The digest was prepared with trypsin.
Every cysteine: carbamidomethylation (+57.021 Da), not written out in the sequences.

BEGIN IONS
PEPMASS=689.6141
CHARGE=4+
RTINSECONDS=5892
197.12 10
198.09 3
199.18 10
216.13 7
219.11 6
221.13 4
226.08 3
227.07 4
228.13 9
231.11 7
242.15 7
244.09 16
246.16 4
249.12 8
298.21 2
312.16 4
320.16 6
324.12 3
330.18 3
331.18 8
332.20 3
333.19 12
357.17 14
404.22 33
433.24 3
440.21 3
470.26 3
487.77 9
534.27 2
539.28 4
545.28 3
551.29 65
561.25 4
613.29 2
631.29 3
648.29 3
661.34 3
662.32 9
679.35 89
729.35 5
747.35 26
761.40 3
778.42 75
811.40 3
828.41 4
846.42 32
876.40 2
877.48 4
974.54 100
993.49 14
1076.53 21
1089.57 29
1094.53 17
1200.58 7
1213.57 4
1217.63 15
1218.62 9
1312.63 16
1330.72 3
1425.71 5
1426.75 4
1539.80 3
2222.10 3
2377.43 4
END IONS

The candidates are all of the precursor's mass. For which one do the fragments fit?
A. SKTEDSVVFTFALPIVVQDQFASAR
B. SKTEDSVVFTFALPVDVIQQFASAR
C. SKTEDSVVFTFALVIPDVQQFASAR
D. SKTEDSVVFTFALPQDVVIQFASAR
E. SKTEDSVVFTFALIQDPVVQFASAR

SKTEDSVVFTFALIQDPVVQFASAR, listed as E. Matched b and y ions per candidate: 15 for A, 15 for B, 15 for C, 15 for D and 22 for E.

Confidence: high
Peak assignments: 974.54 [y9]; 679.35 [y6]; 778.42 [y7]; 551.29 [y5]; 404.22 [y4]; 846.42 [b8]; 1089.57 [y10]; 747.35 [b7]; 1076.53 [b10-18]; 1094.53 [b10]; 244.09 [internal QD]; 1312.63 [b12]; 1217.63 [y11]; 357.17 [internal IQD]; 993.49 [b9]; 333.19 [y3]; 662.32 [y6-17]; 228.13 [internal VQ]; 487.77 [y9(2+)]; 249.12 [internal FT]; 331.18 [y6-18(2+)]; 231.11 [internal FT-18]; 216.13 [b2]; 1200.58 [y11-17]; 242.15 [internal IQ]; 320.16 [internal TFA]; 219.11 [internal FA]; 1425.71 [b13]; 729.35 [b7-18]; 312.16 [internal DPV]; 1426.75 [y13-17]; 828.41 [b8-18]; 561.25 [b5]; 877.48 [y8]; 246.16 [y2]; 221.13 [internal FT-28]; 661.34 [y6-18]; 440.21 [internal QDPV]; 545.28 [y10(2+)]; 470.26 [internal LIQD]; 433.24 [internal SVVF]; 761.40 [y7-17]; 332.20 [internal FAL]; 648.29 [b6]; 1330.72 [y12]; 534.27 [y5-17]; 298.21 [internal ALI]